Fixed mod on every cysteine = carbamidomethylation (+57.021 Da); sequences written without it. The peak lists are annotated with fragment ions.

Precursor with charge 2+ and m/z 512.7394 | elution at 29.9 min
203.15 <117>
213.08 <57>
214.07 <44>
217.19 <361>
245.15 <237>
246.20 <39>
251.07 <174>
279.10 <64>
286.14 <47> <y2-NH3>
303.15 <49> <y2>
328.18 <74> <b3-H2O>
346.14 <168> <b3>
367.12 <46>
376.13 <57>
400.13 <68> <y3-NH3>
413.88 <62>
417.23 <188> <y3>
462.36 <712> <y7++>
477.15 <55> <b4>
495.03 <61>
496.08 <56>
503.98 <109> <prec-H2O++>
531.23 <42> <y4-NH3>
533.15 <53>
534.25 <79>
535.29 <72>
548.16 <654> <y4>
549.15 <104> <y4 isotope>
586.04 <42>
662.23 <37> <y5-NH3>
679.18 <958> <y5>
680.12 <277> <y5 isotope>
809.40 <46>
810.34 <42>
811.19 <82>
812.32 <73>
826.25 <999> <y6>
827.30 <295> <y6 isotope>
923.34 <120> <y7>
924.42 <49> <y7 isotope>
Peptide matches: {"TPFMMNQR": "near certain, 99%"}
Modifications: none | Formula: C43H69N13O12S2 | From protein: Threonine--tRNA ligase 2 (thrZ, P18256) | Location: 297-304 | Neutral mass: 1023.464 Da | Stretches of unproven order: Q7-R8

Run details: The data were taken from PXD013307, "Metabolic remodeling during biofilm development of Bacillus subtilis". The sample comes from Bacillus subtilis subsp. subtilis NCIB 3610 = ATCC 6051 = DSM 10. Sample conditions: strain: NCIB 3610; material: pellicle biofilm cells; time: 32 h. Digestion was done with trypsin. The data were collected using HCD fragmentation. MS2 resolution: low (0.5 m/z tolerance).